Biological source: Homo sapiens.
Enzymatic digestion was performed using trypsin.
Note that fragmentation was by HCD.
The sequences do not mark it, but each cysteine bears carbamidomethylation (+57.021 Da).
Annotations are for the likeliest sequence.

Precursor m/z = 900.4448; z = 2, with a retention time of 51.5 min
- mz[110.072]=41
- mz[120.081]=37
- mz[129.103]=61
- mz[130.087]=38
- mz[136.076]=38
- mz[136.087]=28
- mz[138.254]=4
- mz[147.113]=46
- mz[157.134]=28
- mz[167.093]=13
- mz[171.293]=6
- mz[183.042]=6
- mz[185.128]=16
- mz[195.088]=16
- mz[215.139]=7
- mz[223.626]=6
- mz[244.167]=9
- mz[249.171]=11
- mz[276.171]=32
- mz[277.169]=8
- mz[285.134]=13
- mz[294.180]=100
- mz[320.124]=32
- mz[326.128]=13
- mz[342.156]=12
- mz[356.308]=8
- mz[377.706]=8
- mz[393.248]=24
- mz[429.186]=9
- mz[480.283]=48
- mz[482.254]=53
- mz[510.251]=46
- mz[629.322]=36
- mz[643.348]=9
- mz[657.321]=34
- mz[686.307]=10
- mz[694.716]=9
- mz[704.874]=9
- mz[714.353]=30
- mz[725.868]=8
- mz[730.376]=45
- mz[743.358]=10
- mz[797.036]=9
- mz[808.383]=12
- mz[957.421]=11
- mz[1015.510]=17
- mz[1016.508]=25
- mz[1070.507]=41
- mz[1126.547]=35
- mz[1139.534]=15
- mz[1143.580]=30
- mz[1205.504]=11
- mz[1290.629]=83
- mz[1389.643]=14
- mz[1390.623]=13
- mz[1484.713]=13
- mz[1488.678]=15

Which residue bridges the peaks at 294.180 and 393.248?
Observed difference: 99.068. Matching residue: valine (V). Residue mass: 99.068.

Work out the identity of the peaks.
[(147.113, "y1 +K"), (294.180, "y2 +F"), (393.248, "y3 +V"), (480.283, "y4 +S"), (643.348, "y5 +Y"), (730.376, "y6 +S"), (1015.510, "y9 +DGL"), (1143.580, "y10 +Q"), (1290.629, "y11 +F"), (714.353, "y12++ +H"), (1484.713, "y13 +G"), (808.383, "y14++ +M"), (185.128, "b2 +AL"), (510.251, "b5 +MGH"), (657.321, "b6 +F"), (957.421, "b9 +QDG"), (1070.507, "b10 +L"), (129.103, "y1-H2O"), (130.087, "y1-NH3"), (276.171, "y2-H2O"), (1126.547, "y10-NH3"), (1139.534, "b11-H2O"), (1389.643, "b13-H2O"), (1390.623, "b13-NH3"), (1488.678, "b14-H2O"), (157.134, "a2"), (482.254, "a5"), (629.322, "a6"), (167.093, "internal GH-CO"), (195.088, "internal GH"), (285.134, "internal HF"), (326.128, "internal MGH"), (342.156, "internal GHF"), (110.072, "imm. H"), (120.081, "imm. F"), (136.076, "imm. Y")]

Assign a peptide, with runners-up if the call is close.
ALMGHFQDGLSYSVFK [99%]

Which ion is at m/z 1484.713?
The annotation at m/z 1484.713 is y13, which stands for the last 13 residues (GHFQDGLSYSVFK), charge 1+.

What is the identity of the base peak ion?
Identity of m/z 294.180: y2 - the last 2 residues (FK), charge 1+.

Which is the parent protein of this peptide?
Apoptosis facilitator Bcl-2-like protein 14 (BCL2L14, Q9BZR8), residues 232 to 247.